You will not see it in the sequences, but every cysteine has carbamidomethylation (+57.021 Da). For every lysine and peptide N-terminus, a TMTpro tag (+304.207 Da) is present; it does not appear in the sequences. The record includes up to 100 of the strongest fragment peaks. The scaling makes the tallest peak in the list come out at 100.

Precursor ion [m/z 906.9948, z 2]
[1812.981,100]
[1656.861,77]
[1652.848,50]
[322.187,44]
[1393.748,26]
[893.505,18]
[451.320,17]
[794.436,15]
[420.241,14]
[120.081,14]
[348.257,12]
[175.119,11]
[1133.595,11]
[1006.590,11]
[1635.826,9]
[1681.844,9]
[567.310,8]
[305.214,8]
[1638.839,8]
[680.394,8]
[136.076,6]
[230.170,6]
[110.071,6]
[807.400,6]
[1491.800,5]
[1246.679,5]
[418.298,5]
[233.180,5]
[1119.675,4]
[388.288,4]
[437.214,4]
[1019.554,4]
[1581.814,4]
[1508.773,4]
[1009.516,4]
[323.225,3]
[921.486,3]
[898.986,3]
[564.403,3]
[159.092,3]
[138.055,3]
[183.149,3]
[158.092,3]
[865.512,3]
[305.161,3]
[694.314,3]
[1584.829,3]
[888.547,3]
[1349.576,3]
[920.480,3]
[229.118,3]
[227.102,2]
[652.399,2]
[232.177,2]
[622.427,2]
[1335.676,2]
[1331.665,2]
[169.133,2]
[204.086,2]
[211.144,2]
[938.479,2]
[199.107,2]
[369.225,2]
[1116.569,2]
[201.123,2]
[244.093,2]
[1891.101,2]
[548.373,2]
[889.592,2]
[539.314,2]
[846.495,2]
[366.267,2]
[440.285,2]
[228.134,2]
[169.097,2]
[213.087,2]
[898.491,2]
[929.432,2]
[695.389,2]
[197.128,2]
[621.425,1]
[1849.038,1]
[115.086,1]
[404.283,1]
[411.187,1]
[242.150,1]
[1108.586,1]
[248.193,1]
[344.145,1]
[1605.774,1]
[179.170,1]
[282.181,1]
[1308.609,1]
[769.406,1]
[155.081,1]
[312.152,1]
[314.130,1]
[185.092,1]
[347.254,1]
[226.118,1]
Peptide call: DFINVILQEDFR
Chance of being right: 99%
Modified residues: only the fixed ones; Explained intensity: 51%; Backbone bonds with an ion: 10 of 11; Organism: Rattus norvegicus; Observed mass: 1811.975 Da; Order taken from the database: Q8-E9
Labelled peaks: 120.081: F immonium, 158.092: y_1-NH3, 175.119: y_1, 305.161: y_2-NH3, 305.214: intact tag, 322.187: y_2, 420.241: b_1, 437.214: y_3, 440.285: internal INVI, 539.314: a_2, 567.310: b_2, 652.399: a_3, 680.394: b_3, 694.314: y_5, 794.436: b_4, 807.400: y_6, 865.512: a_5, 893.505: b_5, 920.480: y_7, 1006.590: b_6, 1019.554: y_8, 1116.569: y_9-NH3, 1119.675: b_7, 1133.595: y_9, 1246.679: y_10, 1393.748: y_11, 1491.800: b_10, 1812.981: precursor

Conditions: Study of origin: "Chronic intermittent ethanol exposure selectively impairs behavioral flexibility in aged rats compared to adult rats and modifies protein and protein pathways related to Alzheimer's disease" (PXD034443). The sample analysed here came from Rattus norvegicus. The sample: material: hippocampus; time: aged (70 weeks old at start); tmt mix: ethanol gavage and water gavage rats; fraction: 17. Protease: trypsin. Spectra from Q Exactive HF.